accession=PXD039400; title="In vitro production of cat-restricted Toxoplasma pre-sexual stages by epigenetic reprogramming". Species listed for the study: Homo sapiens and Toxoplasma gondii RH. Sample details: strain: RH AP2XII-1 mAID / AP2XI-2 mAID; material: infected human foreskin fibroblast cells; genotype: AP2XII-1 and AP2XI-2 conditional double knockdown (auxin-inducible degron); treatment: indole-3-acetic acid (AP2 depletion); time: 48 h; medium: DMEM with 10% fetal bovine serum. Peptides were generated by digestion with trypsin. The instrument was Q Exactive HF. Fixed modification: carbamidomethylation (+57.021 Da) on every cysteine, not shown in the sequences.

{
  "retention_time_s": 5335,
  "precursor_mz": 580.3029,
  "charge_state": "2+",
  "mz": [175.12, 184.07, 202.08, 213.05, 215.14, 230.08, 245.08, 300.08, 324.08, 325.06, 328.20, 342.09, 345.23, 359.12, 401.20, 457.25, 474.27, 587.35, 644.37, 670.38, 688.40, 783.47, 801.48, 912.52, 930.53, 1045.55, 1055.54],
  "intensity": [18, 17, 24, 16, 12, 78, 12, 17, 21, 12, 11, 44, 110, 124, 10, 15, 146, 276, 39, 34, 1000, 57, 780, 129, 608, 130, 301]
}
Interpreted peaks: y1+ 175.12 | a2+ 202.08 | b2-NH3+ 213.05 | int. LT 215.14 | b2+ 230.08 | int. DE 245.08 | y3-NH3+ 328.20 | b3-NH3+ 342.09 | y3+ 345.23 | b3+ 359.12 | int. TLEG 401.20 | y4-NH3+ 457.25 | y4+ 474.27 | y5+ 587.35 | y6-H2O+ 670.38 | y6+ 688.40 | y7-H2O+ 783.47 | y7+ 801.48 | y8-H2O+ 912.52 | y8+ 930.53 | y9+ 1045.55
Proposed peptide: NDELTLEGIR
Confidence: secure
Molecular formula: C48H82N14O19; Calculated monoisotopic mass: 1158.5881 Da; Error: +2.7 ppm; Explained intensity: 90%; Bonds covered: 8 of 9; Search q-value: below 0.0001; Measured neutral mass: 1158.591 Da; Order not shown by the fragments: G8-I9